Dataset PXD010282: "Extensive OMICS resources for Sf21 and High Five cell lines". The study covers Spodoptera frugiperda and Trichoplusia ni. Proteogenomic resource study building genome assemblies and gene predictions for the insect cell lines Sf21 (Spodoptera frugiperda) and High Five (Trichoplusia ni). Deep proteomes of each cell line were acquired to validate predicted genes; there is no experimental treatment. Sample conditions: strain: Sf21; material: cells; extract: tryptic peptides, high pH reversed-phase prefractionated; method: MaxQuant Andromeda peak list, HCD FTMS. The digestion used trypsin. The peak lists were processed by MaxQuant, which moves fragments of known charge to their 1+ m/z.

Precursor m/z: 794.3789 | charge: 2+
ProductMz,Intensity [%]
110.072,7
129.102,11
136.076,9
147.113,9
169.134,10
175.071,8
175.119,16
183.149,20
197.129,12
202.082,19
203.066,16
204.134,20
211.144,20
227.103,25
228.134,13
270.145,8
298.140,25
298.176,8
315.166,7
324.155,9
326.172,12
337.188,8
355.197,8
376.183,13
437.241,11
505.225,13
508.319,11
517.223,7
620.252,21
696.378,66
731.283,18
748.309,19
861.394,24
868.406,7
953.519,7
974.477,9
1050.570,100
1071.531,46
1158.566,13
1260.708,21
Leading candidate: DSLNSPLIQDEGDGK, 0.99
Modified residues: none; Formula: C65H106N18O28; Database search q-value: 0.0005; Observed mass: 1586.743 Da; Stretches of unproven order: D1-S2, L3-N4, G12-D13
Fragment annotation: {"129.102": "y1-H2O", "147.113": "y1", "175.071": "a2", "203.066": "b2", "204.134": "y2", "298.140": "b3-H2O", "298.176": "int(SPL)", "315.166": "int(SLN)", "376.183": "y4", "505.225": "y5", "517.223": "b5", "620.252": "y6", "731.283": "y7-NH3", "748.309": "y7", "861.394": "y8", "974.477": "y9", "1071.531": "y10", "1158.566": "y11"}